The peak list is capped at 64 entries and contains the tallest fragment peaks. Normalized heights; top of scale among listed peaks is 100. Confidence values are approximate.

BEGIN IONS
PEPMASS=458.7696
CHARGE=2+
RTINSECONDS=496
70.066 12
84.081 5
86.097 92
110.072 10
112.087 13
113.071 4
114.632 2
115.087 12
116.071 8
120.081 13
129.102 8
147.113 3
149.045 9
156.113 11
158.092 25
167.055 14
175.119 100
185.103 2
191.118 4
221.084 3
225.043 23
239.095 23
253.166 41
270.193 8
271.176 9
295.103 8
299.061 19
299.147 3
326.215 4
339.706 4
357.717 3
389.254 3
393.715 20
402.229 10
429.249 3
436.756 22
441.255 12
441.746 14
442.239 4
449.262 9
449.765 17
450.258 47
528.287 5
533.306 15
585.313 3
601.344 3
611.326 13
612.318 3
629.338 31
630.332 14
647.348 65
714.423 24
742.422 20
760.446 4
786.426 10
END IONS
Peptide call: IRNGSTLR 99%
Elemental formula: C37H69N15O12 | Calculated mass: 915.5250 Da | Precursor error: -0.4 ppm | Matched intensity: 67% | Protein match: Oxidoreductase (FRAAL3434, Q0RK80) | Position in protein: 43-50 | Protein's organism: Frankia alni | Neutral mass: 915.525 Da | Order not shown by the fragments: none
Assigned peaks:
mz,ion
175.119,y1+
86.097,immonium L/I
647.348,y6+
450.258,prec-NH3++
253.166,b2-NH3+
629.338,b6+
158.092,y1-NH3+
714.423,a7+
742.422,b7+
393.715,y7-NH3++
449.765,prec-H2O++
533.306,y5+
112.087,immonium R-NH3
611.326,b6-H2O+
441.255,b4+
786.426,y7-NH3+
402.229,y7++
271.176,y2-NH3+
270.193,b2+
528.287,b5+
601.344,a6+
389.254,y3+

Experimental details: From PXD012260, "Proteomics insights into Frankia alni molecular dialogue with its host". Sample from Frankia alni ACN14a. Recorded for this sample: strain: ACN14a. The proteins were cleaved with trypsin. The mass spectrometer was Q Exactive.